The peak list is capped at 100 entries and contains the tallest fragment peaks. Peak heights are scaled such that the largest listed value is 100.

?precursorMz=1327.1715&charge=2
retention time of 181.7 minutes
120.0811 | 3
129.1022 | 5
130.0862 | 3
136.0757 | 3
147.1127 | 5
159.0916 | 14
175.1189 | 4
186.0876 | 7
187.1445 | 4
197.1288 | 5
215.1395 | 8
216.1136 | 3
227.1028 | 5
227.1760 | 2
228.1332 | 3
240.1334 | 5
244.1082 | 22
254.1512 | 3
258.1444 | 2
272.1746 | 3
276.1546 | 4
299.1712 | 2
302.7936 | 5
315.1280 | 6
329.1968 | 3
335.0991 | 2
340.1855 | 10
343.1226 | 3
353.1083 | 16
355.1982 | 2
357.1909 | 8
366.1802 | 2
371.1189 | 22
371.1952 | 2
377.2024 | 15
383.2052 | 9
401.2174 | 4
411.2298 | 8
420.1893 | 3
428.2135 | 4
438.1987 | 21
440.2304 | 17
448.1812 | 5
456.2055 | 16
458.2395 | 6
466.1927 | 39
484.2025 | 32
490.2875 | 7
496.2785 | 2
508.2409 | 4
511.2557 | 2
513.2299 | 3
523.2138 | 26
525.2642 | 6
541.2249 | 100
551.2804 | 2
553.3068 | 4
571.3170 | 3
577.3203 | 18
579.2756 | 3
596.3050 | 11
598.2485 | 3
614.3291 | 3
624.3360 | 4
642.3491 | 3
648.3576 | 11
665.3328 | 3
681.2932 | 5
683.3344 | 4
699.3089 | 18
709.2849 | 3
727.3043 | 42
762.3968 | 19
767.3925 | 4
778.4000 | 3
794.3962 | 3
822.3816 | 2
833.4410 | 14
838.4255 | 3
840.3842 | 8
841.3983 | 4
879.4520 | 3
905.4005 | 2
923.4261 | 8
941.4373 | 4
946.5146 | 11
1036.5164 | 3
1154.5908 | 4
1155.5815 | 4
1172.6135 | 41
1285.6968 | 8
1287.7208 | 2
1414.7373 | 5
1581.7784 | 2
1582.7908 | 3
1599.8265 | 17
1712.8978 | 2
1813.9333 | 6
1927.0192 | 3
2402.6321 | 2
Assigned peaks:
541.2249,b6+
727.3043,b7+
1172.6135,y11+
466.1927,b5-H2O+
484.2025,b5+
523.2138,b6-H2O+
244.1082,int. GW
371.1189,b4+
762.3968,y7+
699.3089,a7+
577.3203,y5+
1599.8265,y15+
353.1083,b4-H2O+
456.2055,a5+
377.2024,y3+
159.0916,immonium W
833.4410,y8+
648.3576,y6+
596.3050,int. PELANA
946.5146,y9+
340.1855,int. ELP
383.2052,int. WIT-H2O
923.4261,b9-H2O+
1285.6968,y12+
840.3842,b8+
357.1909,int. LGW
215.1395,int. IT
490.2875,y4+
186.0876,int. GQ
525.2642,int. PELAN
458.2395,int. GWIT
1813.9333,y17+
315.1280,int. GQE
147.1127,y1+
129.1022,y1-H2O+
197.1288,int. IT-H2O
227.1028,int. PE
1414.7373,y13+
1155.5815,y11-NH3+
428.2135,int. IGQE
1154.5908,y11-H2O+
276.1546,y2+
941.4373,b9+
401.2174,int. WIT
187.1445,int. IT-CO
343.1226,a4+
709.2849,b7-H2O+
513.2299,a6+
130.0862,y1-NH3+
1036.5164,b10-H2O+
1582.7908,y15-NH3+
216.1136,int. GW-CO
1927.0192,y18+
1712.8978,y16+
822.3816,b8-H2O+
258.1444,y2-H2O+
299.1712,int. IGQ
Candidates, best first:
* [Gln->pyro-Glu]-QDGSLGWITIGQELPELANASLTEK - 99%
Modifications: cyclisation to pyroglutamate on the N-terminus | Chemical formula: C117H185N29O41 | Explained intensity: 80% | Backbone bonds with an ion: 19 of 24 | Organism: Proteus mirabilis | Observed mass: 2652.328 Da

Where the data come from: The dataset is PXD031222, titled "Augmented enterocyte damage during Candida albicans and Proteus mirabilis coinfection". The study's record names Candida albicans and Proteus mirabilis HI4320. Conditions of this sample: strain: HI4320; medium: KBM cell culture medium; treatment: none (unconditioned medium); time: 5 h. Proteins were subjected to digestion with trypsin. Tandem mass spectra were obtained on Q Exactive HF.